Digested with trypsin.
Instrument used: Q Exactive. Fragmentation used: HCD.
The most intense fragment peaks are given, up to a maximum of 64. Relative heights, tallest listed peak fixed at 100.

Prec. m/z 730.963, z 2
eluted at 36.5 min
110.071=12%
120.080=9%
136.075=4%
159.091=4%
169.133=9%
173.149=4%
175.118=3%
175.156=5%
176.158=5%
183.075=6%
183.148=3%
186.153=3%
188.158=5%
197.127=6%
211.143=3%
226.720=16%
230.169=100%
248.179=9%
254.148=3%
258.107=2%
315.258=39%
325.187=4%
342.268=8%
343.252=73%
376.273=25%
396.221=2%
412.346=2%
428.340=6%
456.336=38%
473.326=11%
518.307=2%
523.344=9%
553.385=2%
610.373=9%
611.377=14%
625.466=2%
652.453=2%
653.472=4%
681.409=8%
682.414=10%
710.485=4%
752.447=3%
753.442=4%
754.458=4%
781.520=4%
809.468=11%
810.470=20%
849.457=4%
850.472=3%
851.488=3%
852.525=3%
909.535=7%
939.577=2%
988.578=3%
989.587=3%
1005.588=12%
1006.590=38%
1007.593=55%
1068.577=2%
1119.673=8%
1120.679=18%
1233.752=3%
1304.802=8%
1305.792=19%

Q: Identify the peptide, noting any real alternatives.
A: [TMT6plex]-ILPVGAASFK[TMT6plex]
How sure: very strong
Next best: n/a

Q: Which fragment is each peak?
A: y1 (376.273); y2 (523.344); y3 (610.373); y4 (681.409); y5 (752.447); y6 (809.468); y8 (1005.588); b1 (343.252); b2 (456.336); b3 (553.385); b4 (652.453); a1 (315.258); a2 (428.340); int(PVG) (254.148); int(PVGA) (325.187); int(PVGAA) (396.221); imm(F) (120.080); whole tag (230.169)

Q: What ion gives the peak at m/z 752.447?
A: The ion observed at m/z 752.447 is y5. It represents the last 5 residues (AASFK), charge 1+.

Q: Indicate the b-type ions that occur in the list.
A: b1, b2, b3 and b4.